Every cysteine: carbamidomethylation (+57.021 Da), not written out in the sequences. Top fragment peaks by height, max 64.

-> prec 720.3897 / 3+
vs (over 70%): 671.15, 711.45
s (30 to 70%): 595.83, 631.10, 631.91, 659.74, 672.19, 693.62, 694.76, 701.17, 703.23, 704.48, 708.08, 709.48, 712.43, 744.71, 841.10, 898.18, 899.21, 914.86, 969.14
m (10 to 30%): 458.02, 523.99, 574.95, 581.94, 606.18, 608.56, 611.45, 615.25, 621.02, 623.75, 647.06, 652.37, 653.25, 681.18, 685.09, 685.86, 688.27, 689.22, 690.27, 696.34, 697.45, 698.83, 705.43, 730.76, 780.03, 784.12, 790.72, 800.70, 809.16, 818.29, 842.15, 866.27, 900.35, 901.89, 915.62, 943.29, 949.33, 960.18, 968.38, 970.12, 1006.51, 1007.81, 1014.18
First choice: LKPIGDAGPVIEAGGIFDYAR - probable
PTMs: none; Chemical formula: C99H155N25O29; Calculated monoisotopic mass: 2158.1423 Da; Precursor error: +2.3 ppm; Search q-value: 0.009; Precursor neutral mass: 2158.147 Da; Residues the ladder does not order: L1-G8, P9-E12, D18-R21
Assigned peaks: 523.99 is y4 | 671.15 is y5 | 784.12 is y6 | 841.10 is y7 | 898.18 is y8 | 969.14 is y9 | 704.48 is y13++ | 595.83 is b12++ | 631.10 is b13++ | 659.74 is b14++ | 688.27 is b15++ | 744.71 is b16++ | 818.29 is b17++ | 606.18 is y11++ or b6-H2O | 672.19 is y5 iso1 | 842.15 is y7 iso1 | 899.21 is y8 iso1 | 970.12 is y9 iso1

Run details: Protease used: trypsin. Peptide fragmentation: CID. Fragment masses are of low resolution, good to about 0.5 m/z.